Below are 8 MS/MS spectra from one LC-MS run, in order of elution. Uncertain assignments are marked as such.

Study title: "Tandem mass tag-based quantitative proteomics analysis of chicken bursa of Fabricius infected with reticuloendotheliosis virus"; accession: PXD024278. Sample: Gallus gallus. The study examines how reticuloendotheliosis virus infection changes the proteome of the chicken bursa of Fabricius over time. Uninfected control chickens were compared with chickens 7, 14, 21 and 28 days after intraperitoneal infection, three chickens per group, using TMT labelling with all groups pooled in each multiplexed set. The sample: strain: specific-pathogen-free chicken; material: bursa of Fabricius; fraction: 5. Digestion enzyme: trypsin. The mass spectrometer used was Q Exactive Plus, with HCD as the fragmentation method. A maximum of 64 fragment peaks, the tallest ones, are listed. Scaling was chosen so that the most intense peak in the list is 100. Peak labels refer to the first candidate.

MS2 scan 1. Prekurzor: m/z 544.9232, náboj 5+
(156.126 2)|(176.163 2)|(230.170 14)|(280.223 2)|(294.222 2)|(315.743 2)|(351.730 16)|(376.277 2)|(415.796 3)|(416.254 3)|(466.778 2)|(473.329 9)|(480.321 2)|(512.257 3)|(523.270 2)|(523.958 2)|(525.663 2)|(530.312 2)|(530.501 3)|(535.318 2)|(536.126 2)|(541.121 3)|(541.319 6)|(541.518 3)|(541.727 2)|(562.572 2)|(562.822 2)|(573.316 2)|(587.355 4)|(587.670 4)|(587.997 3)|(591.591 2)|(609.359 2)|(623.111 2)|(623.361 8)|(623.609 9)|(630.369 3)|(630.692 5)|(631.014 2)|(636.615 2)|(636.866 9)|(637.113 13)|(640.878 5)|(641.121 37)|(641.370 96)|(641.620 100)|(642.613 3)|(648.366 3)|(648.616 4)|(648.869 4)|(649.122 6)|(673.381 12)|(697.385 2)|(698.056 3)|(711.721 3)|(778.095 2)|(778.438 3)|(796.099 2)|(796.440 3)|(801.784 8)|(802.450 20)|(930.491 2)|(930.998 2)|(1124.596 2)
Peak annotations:
376.277  y1 +K(tmt)
473.329  y2 +P
415.796  y3++ +K(tmt)
480.321  y4++ +E
609.359  y6++ +EE
525.663  y7+++ +K(tmt)
587.355  y9+++ +GQ
630.369  y10+++ +E
673.381  y11+++ +E
711.721  y12+++ +D
294.222  b1++ +(tmt)-K(tmt)
351.730  b2++ +D
416.254  b3++ +E
573.316  b6++ +EGQ
587.670  b9+++ +K(tmt)EE
541.121  prec-H2O^5
541.319  prec-NH3^5
230.170  cleaved tag
541.518  prec-NH3^5 isotope
Proposed sequence: (tmt)-K(tmt)DEEGQK(tmt)EEEK(tmt)PK(tmt) selected as M+1
Confidence in the match: confident
Modified residues: a TMT 6/10/11-plex tag on the N-terminus, a TMT 6/10/11-plex tag on K1, a TMT 6/10/11-plex tag on K7, a TMT 6/10/11-plex tag on K11 and a TMT 6/10/11-plex tag on K13
Calculated monoisotopic mass: 2718.5778 Da
Matched intensity: 19%
Backbone bonds with an ion: 10 of 12
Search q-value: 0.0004

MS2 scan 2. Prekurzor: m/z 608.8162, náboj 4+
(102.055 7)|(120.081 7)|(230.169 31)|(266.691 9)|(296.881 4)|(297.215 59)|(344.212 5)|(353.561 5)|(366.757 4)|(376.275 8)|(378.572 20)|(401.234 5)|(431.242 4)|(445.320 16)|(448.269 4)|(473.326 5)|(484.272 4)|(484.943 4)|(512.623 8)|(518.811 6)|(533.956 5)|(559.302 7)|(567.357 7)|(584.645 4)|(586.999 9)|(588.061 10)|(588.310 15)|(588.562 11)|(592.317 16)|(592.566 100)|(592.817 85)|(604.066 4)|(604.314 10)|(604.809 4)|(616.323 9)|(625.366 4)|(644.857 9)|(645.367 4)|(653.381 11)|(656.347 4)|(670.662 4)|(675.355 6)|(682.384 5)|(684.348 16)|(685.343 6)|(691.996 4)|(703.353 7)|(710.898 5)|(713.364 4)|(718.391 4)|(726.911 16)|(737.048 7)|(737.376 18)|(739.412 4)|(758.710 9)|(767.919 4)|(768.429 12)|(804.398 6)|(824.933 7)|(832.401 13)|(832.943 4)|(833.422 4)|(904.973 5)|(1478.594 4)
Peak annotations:
376.275  y1 +K(tmt)
266.691  y2++ +R
445.320  y3++ +K(tmt)
297.215  y3+++
567.357  y5++ +ED
378.572  y5+++
653.381  y7++ +GD
726.911  y8++ +F
484.943  y8+++
533.956  y9+++ +M(ox)
344.212  b1 +(tmt)-N
431.242  b2 +S
559.302  b3 +Q
616.323  b4 +G
703.353  b5 +S
832.401  b6 +E
685.343  b5-H2O
675.355  a5
804.398  a6
592.566  prec-CH4SO++++
604.066  prec-H2O++++
604.314  prec-NH3++++
102.055  imm. E
120.081  imm. F
230.169  cleaved tag
592.817  prec-CH4SO++++ isotope
Proposed sequence: (tmt)-NSQGSEM(ox)FGDEDK(tmt)RK(tmt) selected as M+1
Confidence in the match: confident
Modified residues: a TMT 6/10/11-plex tag on the N-terminus, oxidation on M7, a TMT 6/10/11-plex tag on K13 and a TMT 6/10/11-plex tag on K15
Calculated monoisotopic mass: 2430.2418 Da
Matched intensity: 64%
Backbone bonds with an ion: 12 of 14
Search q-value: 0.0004

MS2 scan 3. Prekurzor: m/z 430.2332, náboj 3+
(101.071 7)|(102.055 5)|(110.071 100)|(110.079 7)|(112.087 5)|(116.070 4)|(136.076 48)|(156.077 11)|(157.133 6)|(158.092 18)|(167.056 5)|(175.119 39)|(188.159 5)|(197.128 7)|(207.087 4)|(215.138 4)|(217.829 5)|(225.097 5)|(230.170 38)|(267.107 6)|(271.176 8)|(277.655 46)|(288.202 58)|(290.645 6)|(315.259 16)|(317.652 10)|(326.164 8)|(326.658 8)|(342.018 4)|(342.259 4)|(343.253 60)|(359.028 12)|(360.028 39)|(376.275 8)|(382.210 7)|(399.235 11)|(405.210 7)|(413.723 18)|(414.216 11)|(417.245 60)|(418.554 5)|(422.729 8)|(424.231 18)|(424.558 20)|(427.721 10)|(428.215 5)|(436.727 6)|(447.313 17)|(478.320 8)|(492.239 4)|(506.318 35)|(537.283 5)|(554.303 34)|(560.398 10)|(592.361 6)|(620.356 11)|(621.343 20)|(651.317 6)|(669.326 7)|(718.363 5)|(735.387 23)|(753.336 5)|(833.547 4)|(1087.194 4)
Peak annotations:
175.119  y1 +R
288.202  y2 +I
417.245  y3 +E
554.303  y4 +H
277.655  y4++
343.253  b1 +(tmt)-L
506.318  b2 +Y
621.343  b3 +N(deam)
735.387  b4 +N
436.727  b5++ +H
158.092  y1-NH3
271.176  y2-NH3
399.235  y3-H2O
651.317  y5-NH3
326.164  y5-NH3++
718.363  b4-NH3
427.721  b5-H2O++
428.215  b5-NH3++
492.239  b6-H2O++
315.259  a1
478.320  a2
424.231  prec-H2O+++
424.558  prec-NH3+++
267.107  int(HE)
102.055  imm. E
110.071  imm. H
112.087  imm. R-NH3
136.076  imm. Y
230.170  cleaved tag
Proposed sequence: (tmt)-LYN(deam)NHEIR
Confidence in the match: possible
Next best: (tmt)-LYNN(deam)HEIR - possible

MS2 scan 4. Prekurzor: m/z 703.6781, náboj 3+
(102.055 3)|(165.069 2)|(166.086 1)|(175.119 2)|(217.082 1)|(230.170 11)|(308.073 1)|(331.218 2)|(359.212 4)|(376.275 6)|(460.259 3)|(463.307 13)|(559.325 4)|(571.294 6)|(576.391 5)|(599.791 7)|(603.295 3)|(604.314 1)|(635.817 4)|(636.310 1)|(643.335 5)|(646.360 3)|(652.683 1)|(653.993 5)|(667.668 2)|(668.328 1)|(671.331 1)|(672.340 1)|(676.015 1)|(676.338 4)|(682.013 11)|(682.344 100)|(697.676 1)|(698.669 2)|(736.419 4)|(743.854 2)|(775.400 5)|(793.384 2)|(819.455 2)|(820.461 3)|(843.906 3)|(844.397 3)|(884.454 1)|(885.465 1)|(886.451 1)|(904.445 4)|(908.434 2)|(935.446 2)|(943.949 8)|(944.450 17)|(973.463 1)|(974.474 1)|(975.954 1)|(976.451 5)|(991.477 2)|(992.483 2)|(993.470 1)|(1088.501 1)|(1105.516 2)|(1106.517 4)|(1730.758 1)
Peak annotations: nothing assigned
Proposed sequence: no confident match

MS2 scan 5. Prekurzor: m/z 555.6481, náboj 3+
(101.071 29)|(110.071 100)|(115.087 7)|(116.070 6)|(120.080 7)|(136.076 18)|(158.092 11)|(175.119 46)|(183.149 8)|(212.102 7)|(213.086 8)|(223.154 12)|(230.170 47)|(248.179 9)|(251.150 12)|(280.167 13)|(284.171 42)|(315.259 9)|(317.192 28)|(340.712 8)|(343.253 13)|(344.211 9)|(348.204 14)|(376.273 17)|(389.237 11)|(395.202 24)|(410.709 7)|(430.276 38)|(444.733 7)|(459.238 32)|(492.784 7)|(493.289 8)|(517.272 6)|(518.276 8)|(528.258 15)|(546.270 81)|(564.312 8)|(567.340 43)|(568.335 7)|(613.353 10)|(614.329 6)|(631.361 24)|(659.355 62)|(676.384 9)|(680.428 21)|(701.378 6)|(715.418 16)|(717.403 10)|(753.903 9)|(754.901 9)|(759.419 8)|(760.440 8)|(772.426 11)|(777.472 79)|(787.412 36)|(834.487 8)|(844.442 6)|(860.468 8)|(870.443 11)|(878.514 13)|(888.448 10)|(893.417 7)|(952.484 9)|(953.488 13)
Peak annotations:
175.119  y1 +R
317.192  y3 +AA
430.276  y4 +I
567.340  y5 +H
284.171  y5++
340.712  y6++ +L
777.472  y7 +P
389.237  y7++
878.514  y8 +T
344.211  b1 +(tmt)-N
459.238  b2 +N(deam)
546.270  b3 +S
659.355  b4 +L
787.412  b5 +Q
888.448  b6 +T
158.092  y1-NH3
760.440  y7-NH3
528.258  b3-H2O
870.443  b6-H2O
701.378  b11-H2O++
518.276  a3
631.361  a4
759.419  a5
860.468  a6
223.154  int(LH-CO)
251.150  int(LH)
348.204  int(PLH)
101.071  imm. Q
110.071  imm. H
230.170  cleaved tag
Proposed sequence: (tmt)-NN(deam)SLQTPLHIAAR
Confidence in the match: probable
Next best: (tmt)-N(deam)NSLQTPLHIAAR - unlikely
Modified residues: a TMT 6/10/11-plex tag on the N-terminus and deamidation on N2
Calculated monoisotopic mass: 1663.9209 Da
Matched intensity: 71%
Backbone bonds with an ion: 11 of 12
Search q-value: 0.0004

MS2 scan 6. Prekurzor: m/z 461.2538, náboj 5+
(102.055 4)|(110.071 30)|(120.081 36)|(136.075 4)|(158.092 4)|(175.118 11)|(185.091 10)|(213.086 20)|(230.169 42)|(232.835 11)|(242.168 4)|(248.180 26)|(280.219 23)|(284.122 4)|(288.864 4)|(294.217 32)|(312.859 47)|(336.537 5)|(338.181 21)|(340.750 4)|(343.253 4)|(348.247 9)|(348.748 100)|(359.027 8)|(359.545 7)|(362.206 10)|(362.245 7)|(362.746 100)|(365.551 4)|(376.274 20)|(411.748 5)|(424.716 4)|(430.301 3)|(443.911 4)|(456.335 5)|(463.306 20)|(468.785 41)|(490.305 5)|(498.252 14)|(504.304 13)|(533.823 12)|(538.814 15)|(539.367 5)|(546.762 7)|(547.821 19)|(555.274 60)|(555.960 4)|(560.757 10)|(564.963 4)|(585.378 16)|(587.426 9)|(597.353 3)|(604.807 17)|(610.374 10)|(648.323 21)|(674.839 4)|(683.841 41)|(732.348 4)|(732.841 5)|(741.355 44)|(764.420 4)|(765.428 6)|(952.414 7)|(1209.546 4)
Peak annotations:
376.274  y1 +K(tmt)
463.306  y2 +S
610.374  y3 +F
424.716  y5++ +SE(na)
498.252  y6++ +F
555.274  y7++ +N
604.807  y8++ +V
648.323  y9++ +S
683.841  y10++ +A
741.355  y11++ +D
587.426  b1 +(tmt)-K(tmt)
294.217  b1++
362.746  b2++ +H
242.168  b2+++
468.785  b4++ +PD
312.859  b4+++
504.304  b5++ +A
336.537  b5+++
547.821  b6++ +S
365.551  b6+++
597.353  b7++ +V
564.963  b11+++
546.762  y7-NH3++
674.839  y10-H2O++
732.348  y11-H2O++
732.841  y11-NH3++
538.814  b6-H2O++
185.091  int(PD-CO)
213.086  int(PD)
284.122  int(PDA)
110.071  imm. H
120.081  imm. F
230.169  cleaved tag
Proposed sequence: (tmt)-K(tmt)HPDASVNFSEFSK(tmt) with a sodium ion in place of a proton (+21.982 Da) (unlocalised)
Confidence in the match: probable

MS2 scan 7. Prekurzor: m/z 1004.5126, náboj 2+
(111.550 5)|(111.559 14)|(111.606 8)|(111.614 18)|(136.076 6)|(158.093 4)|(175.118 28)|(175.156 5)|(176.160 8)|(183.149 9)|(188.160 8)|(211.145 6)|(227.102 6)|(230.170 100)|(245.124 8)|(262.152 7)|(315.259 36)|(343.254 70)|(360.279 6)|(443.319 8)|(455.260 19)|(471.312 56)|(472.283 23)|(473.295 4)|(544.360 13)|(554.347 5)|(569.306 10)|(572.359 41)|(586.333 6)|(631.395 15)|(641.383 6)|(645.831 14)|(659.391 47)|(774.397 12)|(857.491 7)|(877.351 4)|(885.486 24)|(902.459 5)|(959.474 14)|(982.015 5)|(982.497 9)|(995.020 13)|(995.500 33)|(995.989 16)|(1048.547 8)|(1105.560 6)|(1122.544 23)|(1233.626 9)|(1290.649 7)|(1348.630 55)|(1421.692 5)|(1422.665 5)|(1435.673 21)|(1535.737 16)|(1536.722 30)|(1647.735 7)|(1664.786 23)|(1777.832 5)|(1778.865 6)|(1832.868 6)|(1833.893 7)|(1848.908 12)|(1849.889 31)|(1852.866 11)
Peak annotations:
175.118  y1 +R
262.152  y2 +S
472.283  y4 +PI
586.333  y5 +N
774.397  y7 +GM
902.459  y8 +Q
959.474  y9 +G
1122.544  y10 +Y
1348.630  y12 +PE
1435.673  y13 +S
1536.722  y14 +T
1664.786  y15 +Q
343.254  b1 +(tmt)-L
471.312  b2 +Q
572.359  b3 +T
659.391  b4 +S
885.486  b6 +PE
1048.547  b7 +Y
1105.560  b8 +G
1233.626  b9 +Q
1290.649  b10 +G
1421.692  b11 +M
1535.737  b12 +N
158.093  y1-NH3
245.124  y2-NH3
455.260  y4-NH3
569.306  y5-NH3
1647.735  y15-NH3
554.347  b3-H2O
641.383  b4-H2O
315.259  a1
443.319  a2
544.360  a3
631.395  a4
857.491  a6
995.020  prec-H2O++
995.500  prec-NH3++
183.149  int(PI-CO)
211.145  int(PI)
227.102  int(PE)
136.076  imm. Y
230.170  cleaved tag
Proposed sequence: (tmt)-LQTSPEYGQGMNPISR selected as M+1
Confidence in the match: confident
Modified residues: a TMT 6/10/11-plex tag on the N-terminus
Calculated monoisotopic mass: 2006.0094 Da
Matched intensity: 80%
Backbone bonds with an ion: 13 of 15
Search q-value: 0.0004

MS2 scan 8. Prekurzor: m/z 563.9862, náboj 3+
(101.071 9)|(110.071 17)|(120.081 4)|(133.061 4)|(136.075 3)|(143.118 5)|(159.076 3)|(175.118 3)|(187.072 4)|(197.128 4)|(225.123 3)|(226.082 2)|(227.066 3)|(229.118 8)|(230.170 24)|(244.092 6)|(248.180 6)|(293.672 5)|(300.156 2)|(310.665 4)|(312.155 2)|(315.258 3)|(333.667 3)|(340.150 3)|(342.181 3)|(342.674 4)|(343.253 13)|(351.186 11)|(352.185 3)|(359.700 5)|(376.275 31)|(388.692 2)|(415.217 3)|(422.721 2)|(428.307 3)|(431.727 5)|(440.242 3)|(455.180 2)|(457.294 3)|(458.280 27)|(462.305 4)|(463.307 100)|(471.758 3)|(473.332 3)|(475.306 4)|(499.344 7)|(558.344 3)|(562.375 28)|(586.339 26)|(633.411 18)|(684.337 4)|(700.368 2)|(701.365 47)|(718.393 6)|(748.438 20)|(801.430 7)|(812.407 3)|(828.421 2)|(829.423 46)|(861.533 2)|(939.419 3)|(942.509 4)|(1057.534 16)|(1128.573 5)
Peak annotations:
376.275  y1 +K(tmt)
463.307  y2 +S
562.375  y3 +V
633.411  y4 +A
748.438  y5 +D
343.253  b1 +(tmt)-L
458.280  b2 +N(deam)
586.339  b3 +Q
701.365  b4 +D
829.423  b5 +Q
942.509  b6 +L
1057.534  b7 +D
1128.573  b8 +A
684.337  b4-NH3
315.258  a1
558.344  a3
801.430  a5
159.076  int(DA-CO)
187.072  int(DA)
229.118  int(LD)
244.092  int(N(deam)Q)
300.156  int(LDA)
101.071  imm. Q
230.170  cleaved tag
Proposed sequence: (tmt)-LN(deam)QDQLDAVSK(tmt)
Confidence in the match: confident
Modified residues: a TMT 6/10/11-plex tag on the N-terminus, deamidation on N2 and a TMT 6/10/11-plex tag on K11
Calculated monoisotopic mass: 1688.9351 Da
Matched intensity: 74%
Backbone bonds with an ion: 10 of 10
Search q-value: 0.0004